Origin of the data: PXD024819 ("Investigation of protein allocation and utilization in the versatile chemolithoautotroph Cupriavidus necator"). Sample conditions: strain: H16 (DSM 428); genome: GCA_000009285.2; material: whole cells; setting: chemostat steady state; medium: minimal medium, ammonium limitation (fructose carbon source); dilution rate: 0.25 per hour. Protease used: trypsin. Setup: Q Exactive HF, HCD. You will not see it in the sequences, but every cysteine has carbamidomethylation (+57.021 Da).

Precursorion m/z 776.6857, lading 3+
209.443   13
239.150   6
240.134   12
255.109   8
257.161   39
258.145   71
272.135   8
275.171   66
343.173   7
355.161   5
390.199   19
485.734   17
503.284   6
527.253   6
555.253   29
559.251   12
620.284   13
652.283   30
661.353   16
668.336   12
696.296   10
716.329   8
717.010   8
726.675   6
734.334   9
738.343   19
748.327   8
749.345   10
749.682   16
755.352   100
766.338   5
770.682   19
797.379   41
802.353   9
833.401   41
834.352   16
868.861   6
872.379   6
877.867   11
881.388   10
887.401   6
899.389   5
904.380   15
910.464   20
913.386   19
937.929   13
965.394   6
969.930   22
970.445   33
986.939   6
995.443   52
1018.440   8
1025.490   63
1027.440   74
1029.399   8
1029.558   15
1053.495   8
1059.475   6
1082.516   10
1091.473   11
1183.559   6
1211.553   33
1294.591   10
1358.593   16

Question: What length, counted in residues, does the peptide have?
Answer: Residue count: 21.

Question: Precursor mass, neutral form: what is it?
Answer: It comes to 2327.035 Da, via (m/z − 1.00728) × 3.

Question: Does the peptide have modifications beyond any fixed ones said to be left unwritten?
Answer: Yes, record oxidation on M12.

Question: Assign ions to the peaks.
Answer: 275.171 is y2, 390.199 is y3, 503.284 is y4, 661.353 is y6, 833.401 is y8, 485.734 is y9++, 559.251 is y10++, 652.283 is y12++, 766.338 is y14++, 887.401 is y16++, 738.343 is y20+++, 272.135 is b2, 343.173 is b3, 555.253 is b5, 668.336 is b6, 797.379 is b7, 910.464 is b8, 1025.490 is b9, 1082.516 is b10, 1211.553 is b11, 1358.593 is b12, 748.327 is b13++, 834.352 is b15++, 877.867 is b16++, 913.386 is b17++, 969.930 is b18++, 1027.440 is b19++, 1091.473 is b20++, 257.161 is y2-H2O, 258.145 is y2-NH3, 1053.495 is y10-CH4SO, 527.253 is y10-CH4SO++, 620.284 is y12-CH4SO++, 255.109 is b2-NH3, 1294.591 is b12-CH4SO, 868.861 is b16-H2O++, 904.380 is b17-H2O++, 1018.440 is b19-H2O++, 1183.559 is a11, 755.352 is precursor-CH4SO+++, 770.682 is precursor-H2O+++

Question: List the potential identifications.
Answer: DRAPDLEIDGEM(ox)HGDSALDQK [firm]